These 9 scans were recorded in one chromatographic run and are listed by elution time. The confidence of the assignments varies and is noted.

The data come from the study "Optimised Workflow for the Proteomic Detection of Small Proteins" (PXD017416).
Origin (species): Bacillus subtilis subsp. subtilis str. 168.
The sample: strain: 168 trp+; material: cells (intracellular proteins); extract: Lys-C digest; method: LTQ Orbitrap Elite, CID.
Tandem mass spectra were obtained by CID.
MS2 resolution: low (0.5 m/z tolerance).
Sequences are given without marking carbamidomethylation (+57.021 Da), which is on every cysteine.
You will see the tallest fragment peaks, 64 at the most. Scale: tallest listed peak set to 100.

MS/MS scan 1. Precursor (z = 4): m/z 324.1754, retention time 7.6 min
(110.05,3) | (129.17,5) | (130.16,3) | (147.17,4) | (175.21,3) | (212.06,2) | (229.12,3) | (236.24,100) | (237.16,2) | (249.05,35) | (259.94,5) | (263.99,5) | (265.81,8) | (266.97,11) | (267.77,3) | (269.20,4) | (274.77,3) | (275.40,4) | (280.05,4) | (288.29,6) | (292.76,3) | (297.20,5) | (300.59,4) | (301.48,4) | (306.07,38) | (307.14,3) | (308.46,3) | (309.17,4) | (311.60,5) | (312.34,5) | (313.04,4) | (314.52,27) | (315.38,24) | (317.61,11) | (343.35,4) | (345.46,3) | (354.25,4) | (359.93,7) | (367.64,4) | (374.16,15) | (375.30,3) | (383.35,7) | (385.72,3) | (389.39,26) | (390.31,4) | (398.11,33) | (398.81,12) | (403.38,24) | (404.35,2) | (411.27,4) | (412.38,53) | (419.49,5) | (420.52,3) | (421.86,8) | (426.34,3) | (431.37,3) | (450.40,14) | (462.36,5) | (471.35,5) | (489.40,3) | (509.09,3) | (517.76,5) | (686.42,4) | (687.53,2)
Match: YRHTQHPGGLK
Assignment confidence: 99%
Peak identities: 236.24: y5++, 412.38: b6++, 403.38: b6-H2O++, 374.16: y4+, 471.35: y5+, 686.42: b5+, 147.17: y1+, 110.05: immonium H, 375.30: y4+ isotope

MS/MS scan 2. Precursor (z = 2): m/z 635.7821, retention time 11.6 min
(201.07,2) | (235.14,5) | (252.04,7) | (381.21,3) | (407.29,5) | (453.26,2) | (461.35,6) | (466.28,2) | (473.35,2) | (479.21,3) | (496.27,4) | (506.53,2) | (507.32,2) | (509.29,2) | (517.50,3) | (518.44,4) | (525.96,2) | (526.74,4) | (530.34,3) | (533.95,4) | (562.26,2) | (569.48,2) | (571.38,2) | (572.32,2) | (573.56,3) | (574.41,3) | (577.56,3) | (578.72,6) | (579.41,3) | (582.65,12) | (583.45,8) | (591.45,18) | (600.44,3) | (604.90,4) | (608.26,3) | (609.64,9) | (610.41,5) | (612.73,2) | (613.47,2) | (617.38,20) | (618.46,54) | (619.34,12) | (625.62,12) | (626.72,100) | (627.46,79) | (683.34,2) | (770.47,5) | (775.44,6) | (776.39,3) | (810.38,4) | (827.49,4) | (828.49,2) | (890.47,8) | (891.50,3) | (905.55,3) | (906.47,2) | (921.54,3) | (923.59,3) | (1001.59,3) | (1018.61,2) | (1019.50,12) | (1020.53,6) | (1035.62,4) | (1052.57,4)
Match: NHEDEGKLEEA
Assignment confidence: 99%
Peak identities: 626.72: p-H2O++, 591.45: b10++, 1019.50: y9+, 890.47: y8+, 775.44: y7+, 461.35: y4+, 1020.53: y9+ isotope, 235.14: b2-NH3+, 496.27: b4+, 1052.57: b9+, 810.38: b7+, 891.50: y8+ isotope, 1001.59: y9-H2O+, 381.21: b3+, 905.55: b8-H2O+, 776.39: y7+ isotope, 479.21: b4-NH3+, 923.59: b8+, 608.26: b5-NH3+, 201.07: y2-H2O+, 571.38: y5-H2O+

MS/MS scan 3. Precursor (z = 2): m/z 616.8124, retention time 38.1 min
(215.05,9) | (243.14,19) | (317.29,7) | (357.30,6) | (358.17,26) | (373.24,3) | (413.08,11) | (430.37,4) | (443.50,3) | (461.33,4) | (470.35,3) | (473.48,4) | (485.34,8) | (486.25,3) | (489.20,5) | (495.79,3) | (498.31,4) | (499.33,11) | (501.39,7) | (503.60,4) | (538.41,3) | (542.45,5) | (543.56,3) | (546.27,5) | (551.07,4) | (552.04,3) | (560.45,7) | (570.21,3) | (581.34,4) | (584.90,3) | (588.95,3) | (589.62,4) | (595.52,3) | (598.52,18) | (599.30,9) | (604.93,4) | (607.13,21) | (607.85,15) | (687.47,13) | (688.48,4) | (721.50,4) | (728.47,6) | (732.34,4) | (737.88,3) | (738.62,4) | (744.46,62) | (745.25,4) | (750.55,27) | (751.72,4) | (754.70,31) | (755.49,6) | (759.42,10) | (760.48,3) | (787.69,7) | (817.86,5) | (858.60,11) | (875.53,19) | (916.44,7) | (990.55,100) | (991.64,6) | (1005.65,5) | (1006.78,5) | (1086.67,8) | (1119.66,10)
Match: IEDMGADALGIK
Assignment confidence: 99%
Peak identities: 990.55: y10+, 744.46: y8+, 358.17: b3+, 875.53: y9+, 243.14: b2+, 607.85: p-H2O++, 687.47: y7+, 1119.66: y11+, 215.05: a2+, 1086.67: b11+, 317.29: y3+, 560.45: y11++, 501.39: y5+, 916.44: b9+, 991.64: y10+ isotope, 489.20: b4+, 546.27: b5+, 732.34: b7+, 461.33: a4+, 688.48: y7+ isotope, 430.37: y4+, 495.79: y10++

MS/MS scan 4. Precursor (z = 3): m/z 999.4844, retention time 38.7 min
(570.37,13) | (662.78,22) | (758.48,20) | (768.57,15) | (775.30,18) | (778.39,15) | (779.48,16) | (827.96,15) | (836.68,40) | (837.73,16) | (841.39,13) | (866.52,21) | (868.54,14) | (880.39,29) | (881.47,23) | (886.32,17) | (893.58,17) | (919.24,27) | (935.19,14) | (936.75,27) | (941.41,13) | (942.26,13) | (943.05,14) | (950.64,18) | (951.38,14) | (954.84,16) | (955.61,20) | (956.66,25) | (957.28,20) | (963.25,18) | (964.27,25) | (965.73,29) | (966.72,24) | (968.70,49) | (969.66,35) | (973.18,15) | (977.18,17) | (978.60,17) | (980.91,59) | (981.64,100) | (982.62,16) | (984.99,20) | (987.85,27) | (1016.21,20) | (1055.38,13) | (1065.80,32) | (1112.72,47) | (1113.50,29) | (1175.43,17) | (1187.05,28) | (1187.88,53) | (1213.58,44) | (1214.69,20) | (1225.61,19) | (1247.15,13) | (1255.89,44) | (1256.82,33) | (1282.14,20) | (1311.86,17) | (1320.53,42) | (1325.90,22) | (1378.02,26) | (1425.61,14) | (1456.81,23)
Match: KIDEHGADVFLVNTGWTGGGYGTGERMK picked at isotope +1
Assignment confidence: 65%
Alternative assignments: KIDEHGADVFLVN(+0.98)TGWTGGGYGTGERMK, 35%
The extra dalton could be deamidation or an isotope peak.
Peak identities for the first candidate: 981.64: y9-NH3+, 1112.72: y11+ or b10+, 1255.89: y24++, 1213.58: y12+, 1320.53: y25++, 836.68: y16++, 1065.80: y20++, 965.73: b9+, 1378.02: y26++, 1456.81: y14+, 866.52: b8+, 1214.69: y12+ isotope, 1016.21: y19++, 1225.61: b11+, 886.32: y17++, 982.62: y9-NH3+ isotope, 779.48: y15++, 778.39: y7+, 1425.61: b27++ or y27-H2O++, 941.41: y8+

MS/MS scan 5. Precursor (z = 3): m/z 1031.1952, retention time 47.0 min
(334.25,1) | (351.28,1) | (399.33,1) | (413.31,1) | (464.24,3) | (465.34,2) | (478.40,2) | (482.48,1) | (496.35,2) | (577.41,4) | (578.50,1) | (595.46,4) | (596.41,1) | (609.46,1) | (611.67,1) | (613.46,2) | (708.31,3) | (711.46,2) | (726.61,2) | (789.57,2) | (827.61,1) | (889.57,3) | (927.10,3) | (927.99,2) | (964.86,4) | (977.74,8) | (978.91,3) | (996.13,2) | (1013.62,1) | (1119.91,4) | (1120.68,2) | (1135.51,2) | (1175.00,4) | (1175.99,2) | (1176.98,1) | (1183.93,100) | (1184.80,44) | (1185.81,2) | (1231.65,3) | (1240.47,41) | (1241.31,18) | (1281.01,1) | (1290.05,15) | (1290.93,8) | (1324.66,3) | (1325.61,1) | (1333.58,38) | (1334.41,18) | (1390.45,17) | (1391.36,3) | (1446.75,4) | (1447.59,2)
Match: VTIISVIPSIDTGVCDAQTRRFN(+0.98)EEAAK
Assignment confidence: 35%
Alternative assignments: VTIISVIPSIDTGVCDAQ(+0.98)TRRFNEEAAK, 25%; VTIISVIPSIDTGVCDAQTR(+0.98)RFNEEAAK, 15%; another sequence or form, 25%
Same sequence; the site is what is uncertain.
Peak identities for the first candidate: 1183.93: y21++, 1240.47: y22++, 1333.58: y24++, 1290.05: y23++, 977.74: y17++, 595.46: b6-H2O+, 789.57: y21+++, 711.46: y12++, 596.41: b6-H2O+ isotope

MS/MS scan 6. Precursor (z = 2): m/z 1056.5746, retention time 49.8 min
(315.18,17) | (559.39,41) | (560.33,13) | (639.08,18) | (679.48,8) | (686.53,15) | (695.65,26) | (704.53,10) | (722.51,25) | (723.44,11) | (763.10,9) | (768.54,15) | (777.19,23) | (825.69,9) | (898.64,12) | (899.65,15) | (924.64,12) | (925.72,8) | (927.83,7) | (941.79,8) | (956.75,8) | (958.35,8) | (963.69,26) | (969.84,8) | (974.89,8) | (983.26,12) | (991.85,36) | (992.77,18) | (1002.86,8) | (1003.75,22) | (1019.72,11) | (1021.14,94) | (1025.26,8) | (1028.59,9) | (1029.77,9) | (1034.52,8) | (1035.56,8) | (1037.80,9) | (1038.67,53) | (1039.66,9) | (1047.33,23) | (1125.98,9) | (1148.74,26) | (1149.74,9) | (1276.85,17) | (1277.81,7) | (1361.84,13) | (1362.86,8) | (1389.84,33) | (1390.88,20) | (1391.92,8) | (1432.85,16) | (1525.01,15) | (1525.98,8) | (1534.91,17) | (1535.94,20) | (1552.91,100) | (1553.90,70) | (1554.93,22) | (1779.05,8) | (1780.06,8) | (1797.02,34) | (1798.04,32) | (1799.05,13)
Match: EWLHIARIEQLYPFPAK picked at isotope +1
Assignment confidence: 99%
Peak identities: 1552.91: b12+, 1553.90: b12+ isotope, 559.39: y5+, 991.85: y16++, 1797.02: b14+, 1389.84: b11+, 1798.04: b14+ isotope, 695.65: b11++, 1148.74: b9+, 963.69: y8+, 722.51: y6+, 1047.33: p-H2O++, 777.19: b12++, 1535.94: b12-NH3+, 1390.88: b11+ isotope, 639.08: b10++, 315.18: y3+, 1276.85: b10+, 1534.91: b12-H2O+, 1432.85: y12+, 560.33: y5+ isotope, 1361.84: y11+, 898.64: y15++, 1019.72: b8+, 723.44: y6+ isotope, 704.53: y6-H2O+, 825.69: b13++, 1149.74: b9+ isotope, 1779.05: b14-H2O+ or y15-NH3+, 1362.86: y11+ isotope, 679.48: b5+, 1277.81: b10+ isotope

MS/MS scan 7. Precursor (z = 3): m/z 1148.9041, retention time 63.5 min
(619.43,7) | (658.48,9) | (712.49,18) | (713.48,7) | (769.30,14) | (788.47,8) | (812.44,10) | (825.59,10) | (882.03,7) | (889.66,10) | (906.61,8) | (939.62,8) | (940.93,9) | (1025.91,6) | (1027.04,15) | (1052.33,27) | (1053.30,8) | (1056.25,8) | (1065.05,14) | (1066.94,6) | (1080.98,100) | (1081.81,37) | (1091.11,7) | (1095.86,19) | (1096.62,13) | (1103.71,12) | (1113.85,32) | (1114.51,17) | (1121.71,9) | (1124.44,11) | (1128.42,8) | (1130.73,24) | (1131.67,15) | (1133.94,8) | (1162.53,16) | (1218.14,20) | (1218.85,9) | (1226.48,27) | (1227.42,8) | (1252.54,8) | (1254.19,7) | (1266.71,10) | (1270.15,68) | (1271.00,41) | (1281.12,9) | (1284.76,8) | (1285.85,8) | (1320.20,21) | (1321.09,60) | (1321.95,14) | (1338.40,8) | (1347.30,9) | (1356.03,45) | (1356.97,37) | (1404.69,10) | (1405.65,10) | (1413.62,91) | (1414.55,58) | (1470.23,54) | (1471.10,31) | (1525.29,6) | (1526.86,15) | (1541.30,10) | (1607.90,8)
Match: YDNLLDATSQYGPQ(+0.98)DLLLGRDGLISTGYWAK
Assignment confidence: 85%
Alternative assignments: another sequence or form, 15%
Peak identities: 1080.98: y20++, 1413.62: y26++, 1270.15: y23++, 1321.09: y24++, 1470.23: y27++, 1356.03: y25++, 1226.48: y22++, 712.49: y13++, 1162.53: y21++, 1526.86: y28++, 812.44: y7+, 825.59: y15++, 1266.71: b11-H2O+, 1347.30: y25-H2O++, 1284.76: b11+, 1285.85: b11+ isotope, 1056.25: y29+++, 906.61: b8+, 939.62: y17++, 788.47: b7-NH3+, 619.43: b5+, 882.03: y16++

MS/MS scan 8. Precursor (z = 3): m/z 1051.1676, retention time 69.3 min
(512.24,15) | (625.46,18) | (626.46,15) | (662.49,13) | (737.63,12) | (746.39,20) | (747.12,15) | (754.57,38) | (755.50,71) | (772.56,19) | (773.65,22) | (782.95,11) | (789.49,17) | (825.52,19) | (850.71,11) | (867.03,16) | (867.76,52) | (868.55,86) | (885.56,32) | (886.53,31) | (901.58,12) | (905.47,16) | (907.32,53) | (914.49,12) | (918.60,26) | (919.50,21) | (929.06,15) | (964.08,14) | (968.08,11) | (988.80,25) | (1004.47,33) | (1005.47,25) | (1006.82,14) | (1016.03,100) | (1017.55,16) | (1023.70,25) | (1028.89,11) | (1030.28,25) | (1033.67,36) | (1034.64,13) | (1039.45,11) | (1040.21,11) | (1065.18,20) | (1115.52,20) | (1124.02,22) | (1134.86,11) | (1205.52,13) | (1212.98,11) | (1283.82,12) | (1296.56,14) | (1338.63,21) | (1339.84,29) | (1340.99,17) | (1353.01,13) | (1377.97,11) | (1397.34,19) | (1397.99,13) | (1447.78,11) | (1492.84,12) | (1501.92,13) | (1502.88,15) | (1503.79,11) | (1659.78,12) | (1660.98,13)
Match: LLEWAEYVGN(+0.98)YYGTPVDYVEQTLQDGK
Assignment confidence: 30%
Alternative assignments: LLEWAEYVGNYYGTPVDYVEQTLQ(+0.98)DGK, 10%; LLEWAEYVGNYYGTPVDYVEQ(+0.98)TLQDGK, 5%; another sequence or form, 55%
Same sequence; the site is what is uncertain.
Peak identities for the first candidate: 907.32: y16++, 1033.67: a9+, 1004.47: b8+, 1339.84: b11+, 918.60: y8+, 988.80: y17++, 1005.47: b8+ isotope, 1124.02: y20++, 746.39: y13++, 825.52: y15++, 1340.99: b11+ isotope, 789.49: y7+, 1017.55: y9+, 905.47: b7+, 1502.88: b12+, 929.06: b16++, 1296.56: b22++ or y23-H2O++, 1205.52: y21++, 901.58: y8-NH3+, 1503.79: b12+ isotope

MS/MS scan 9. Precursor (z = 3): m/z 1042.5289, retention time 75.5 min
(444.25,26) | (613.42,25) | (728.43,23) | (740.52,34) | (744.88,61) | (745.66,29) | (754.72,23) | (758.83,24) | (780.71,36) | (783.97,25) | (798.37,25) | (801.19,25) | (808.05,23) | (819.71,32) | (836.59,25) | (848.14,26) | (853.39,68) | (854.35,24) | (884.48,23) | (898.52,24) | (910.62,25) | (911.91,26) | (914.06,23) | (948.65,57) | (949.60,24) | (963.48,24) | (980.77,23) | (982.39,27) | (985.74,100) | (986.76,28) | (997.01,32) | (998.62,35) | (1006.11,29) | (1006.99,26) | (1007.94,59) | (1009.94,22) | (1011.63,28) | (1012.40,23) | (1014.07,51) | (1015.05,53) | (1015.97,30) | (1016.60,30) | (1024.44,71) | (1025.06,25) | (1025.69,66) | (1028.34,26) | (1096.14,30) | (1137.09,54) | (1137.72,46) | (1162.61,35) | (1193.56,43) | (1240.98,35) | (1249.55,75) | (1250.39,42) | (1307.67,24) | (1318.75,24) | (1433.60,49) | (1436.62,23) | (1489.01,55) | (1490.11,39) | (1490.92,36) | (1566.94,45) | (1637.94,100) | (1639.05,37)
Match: GGGEIVNLLGN(+0.98)GSAYYAPAASLTEM(+15.99)VEAILK
Assignment confidence: 80%
Alternative assignments: another sequence or form, 20%
Peak identities: 1637.94: b17+, 948.65: y8+, 1489.01: y14+, 1137.09: y22++, 1433.60: b29++, 1566.94: b16+, 1193.56: y23++, 1490.11: y14+ isotope, 1639.05: b17+ isotope, 780.71: y15++, 1162.61: y10+, 740.52: b8+, 819.71: y7+ or b17++, 444.25: y4+, 836.59: b9-NH3+, 783.97: b16++, 910.62: b10+, 949.60: y8+ isotope